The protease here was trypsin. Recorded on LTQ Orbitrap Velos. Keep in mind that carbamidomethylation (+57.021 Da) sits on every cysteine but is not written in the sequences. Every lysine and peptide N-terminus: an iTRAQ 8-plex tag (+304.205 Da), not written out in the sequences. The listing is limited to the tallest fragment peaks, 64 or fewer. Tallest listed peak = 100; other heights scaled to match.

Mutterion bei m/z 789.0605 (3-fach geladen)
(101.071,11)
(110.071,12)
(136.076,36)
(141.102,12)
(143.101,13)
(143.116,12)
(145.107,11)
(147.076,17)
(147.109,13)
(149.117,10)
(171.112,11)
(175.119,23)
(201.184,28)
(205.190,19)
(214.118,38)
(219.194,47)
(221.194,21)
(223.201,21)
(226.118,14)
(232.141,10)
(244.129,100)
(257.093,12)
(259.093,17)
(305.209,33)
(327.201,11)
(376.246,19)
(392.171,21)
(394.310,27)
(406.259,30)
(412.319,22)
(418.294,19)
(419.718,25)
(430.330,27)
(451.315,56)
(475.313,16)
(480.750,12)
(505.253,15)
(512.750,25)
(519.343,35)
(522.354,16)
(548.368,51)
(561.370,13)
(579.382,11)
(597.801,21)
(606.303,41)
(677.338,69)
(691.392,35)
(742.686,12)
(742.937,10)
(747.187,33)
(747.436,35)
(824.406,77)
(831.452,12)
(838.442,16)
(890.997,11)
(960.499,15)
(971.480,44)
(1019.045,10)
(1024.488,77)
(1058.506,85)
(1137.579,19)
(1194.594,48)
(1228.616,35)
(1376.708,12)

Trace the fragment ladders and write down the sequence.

With a charge of 3+, the precursor at m/z 789.0605 amounts to 2364.160 Da as a neutral molecule.

y ions: C-terminus first, starting mass water plus a proton (19.018):
y1 175.119: +156.101 = R
y2 232.141: +57.022 = G
y3 392.171: +160.030 = C(+57.02)
y4 505.253: +113.082 = L/I
y5 606.303: +101.050 = T
y6 677.338: +71.035 = A
y7 824.406: +147.068 = F
y8 971.480: +147.074 = F
y9 1058.506: +87.026 = S
y11 1228.616: +170.110 = a gap consistent with A + V, or G + L/I
Taking the last y ion from MH+ leaves 1136.55 = a gap that this step does not resolve

b ladder, read from the N-terminal end, beginning with a proton (1.007):
b1 406.259: +405.252 = T with the terminal +304.21
b2 519.343: +113.084 = L/I
b4 691.392: +172.049 = a gap consistent with D + G
b 1024.488: +333.096 = a gap consistent with M(+15.99) + W
b 1137.579: +113.091 = L/I
b 1194.594: +57.015 = G

Given the precursor mass, the b ion at 1194.594 and the y ion at 1058.506 break bonds that are 113.07 apart: L/I

Putting the steps together: TL(172.049 Da)(333.096 Da)LGLSFFATLCGR. This is not a full sequence. Any L could be I.

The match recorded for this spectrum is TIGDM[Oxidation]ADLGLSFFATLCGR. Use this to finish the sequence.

GD weighs 172.048, for the gap of 172.049.
M[Oxidation]AD weighs 333.099, for the gap of 333.096.
The peptide's calculated mass is 2364.176 Da.

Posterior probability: 99%
Peak labels: 143.116 [IG-CO internal]; 171.112 [IG internal]; 175.119 [y1]; 232.141 [y2]; 392.171 [y3]; 406.259 [b1]; 505.253 [y4]; 519.343 [b2]; 548.368 [a3]; 606.303 [y5]; 677.338 [y6]; 691.392 [b4]; 824.406 [y7]; 960.499 [b7-CH4SO]; 971.480 [y8]; 1024.488 [b7]; 1058.506 [y9]; 1137.579 [b8]; 1194.594 [b9]; 1228.616 [y11]; 1376.708 [b11-H2O]